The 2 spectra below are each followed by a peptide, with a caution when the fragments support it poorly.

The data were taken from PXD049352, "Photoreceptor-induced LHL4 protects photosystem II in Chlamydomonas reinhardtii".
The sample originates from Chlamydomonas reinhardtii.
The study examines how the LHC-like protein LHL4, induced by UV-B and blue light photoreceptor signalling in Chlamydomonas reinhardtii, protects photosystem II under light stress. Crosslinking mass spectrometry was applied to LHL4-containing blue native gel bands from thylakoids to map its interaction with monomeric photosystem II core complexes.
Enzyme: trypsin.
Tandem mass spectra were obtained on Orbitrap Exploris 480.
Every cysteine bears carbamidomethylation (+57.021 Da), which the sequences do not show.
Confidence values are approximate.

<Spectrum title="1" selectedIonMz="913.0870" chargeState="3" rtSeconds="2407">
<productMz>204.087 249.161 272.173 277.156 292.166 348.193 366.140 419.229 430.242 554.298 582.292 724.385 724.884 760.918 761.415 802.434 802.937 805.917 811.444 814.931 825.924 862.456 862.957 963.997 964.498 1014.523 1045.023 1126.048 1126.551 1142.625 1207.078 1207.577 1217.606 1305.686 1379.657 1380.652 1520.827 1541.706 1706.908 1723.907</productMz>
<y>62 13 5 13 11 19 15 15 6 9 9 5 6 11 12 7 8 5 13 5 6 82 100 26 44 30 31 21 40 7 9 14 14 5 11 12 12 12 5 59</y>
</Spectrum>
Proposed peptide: LYAAYKPAN[Glycan:HexNAc2Hex5]VSAPR (good)
Fragment annotation: 272.173 [y2+]; 430.242 [y4+]; 811.444 [y8+]; 277.156 [b2+]; 348.193 [b3+]; 419.229 [b4+]; 582.292 [b5+]; 249.161 [a2+]; 554.298 [a5+]; 204.087 [oxonium HexNAc]; 366.140 [oxonium HexHexNAc]; 760.918 [Y0++]; 862.456 [Y1++]; 963.997 [Y2++]; 1045.023 [Y3++]; 1126.048 [Y4++]; 1207.078 [Y5++]; 1520.827 [Y0+]; 1723.907 [Y1+]; 292.166 [internal-YK]; 761.415 [Y0++ iso1]; 862.957 [Y1++ iso1]; 964.498 [Y2++ iso1]; 1126.551 [Y4++ iso1]; 1207.577 [Y5++ iso1]

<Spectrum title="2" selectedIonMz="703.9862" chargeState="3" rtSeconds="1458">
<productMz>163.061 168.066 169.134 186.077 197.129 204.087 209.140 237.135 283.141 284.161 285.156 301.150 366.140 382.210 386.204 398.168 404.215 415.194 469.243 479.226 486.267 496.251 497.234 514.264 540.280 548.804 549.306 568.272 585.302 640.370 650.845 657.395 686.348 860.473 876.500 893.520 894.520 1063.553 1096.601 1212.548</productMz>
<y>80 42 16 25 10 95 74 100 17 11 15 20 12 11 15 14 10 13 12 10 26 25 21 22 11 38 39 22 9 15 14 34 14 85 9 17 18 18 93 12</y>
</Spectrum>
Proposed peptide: none found